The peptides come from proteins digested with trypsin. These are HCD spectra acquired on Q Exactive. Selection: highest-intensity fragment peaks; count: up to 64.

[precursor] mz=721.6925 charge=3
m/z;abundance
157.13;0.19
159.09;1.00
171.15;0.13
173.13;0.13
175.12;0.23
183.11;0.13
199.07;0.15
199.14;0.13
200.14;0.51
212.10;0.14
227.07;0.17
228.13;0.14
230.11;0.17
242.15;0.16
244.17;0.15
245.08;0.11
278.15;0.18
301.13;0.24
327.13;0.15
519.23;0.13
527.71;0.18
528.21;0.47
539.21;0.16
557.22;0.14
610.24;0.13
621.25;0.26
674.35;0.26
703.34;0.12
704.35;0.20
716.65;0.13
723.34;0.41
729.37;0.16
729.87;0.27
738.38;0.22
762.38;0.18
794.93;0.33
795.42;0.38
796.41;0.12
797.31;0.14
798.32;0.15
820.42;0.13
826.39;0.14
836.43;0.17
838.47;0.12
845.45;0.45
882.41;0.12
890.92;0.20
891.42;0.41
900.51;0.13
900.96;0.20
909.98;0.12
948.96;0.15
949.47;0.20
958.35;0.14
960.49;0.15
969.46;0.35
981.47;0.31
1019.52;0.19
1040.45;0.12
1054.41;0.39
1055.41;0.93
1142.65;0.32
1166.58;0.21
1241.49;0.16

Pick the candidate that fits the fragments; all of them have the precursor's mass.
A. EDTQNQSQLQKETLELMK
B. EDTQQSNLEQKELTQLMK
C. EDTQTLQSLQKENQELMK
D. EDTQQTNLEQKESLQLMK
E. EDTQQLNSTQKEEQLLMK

Pick C, EDTQTLQSLQKENQELMK. Matched b and y fragment ions: 3 for A, 3 for B, 9 for C, 3 for D and 3 for E.

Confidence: confident
Fragment annotation: 227.07 (b2-H2O), 245.08 (b2), 278.15 (y2), 557.22 (b5-H2O), 674.35 (y11 2+), 729.37 (y12-H2O 2+), 729.87 (y12-NH3 2+), 738.38 (y12 2+), 762.38 (y6), 794.93 (y13 2+), 795.42 (y13 2+ M+1), 845.45 (y14 2+), 891.42 (y7), 900.96 (y15-NH3 2+), 1019.52 (y8)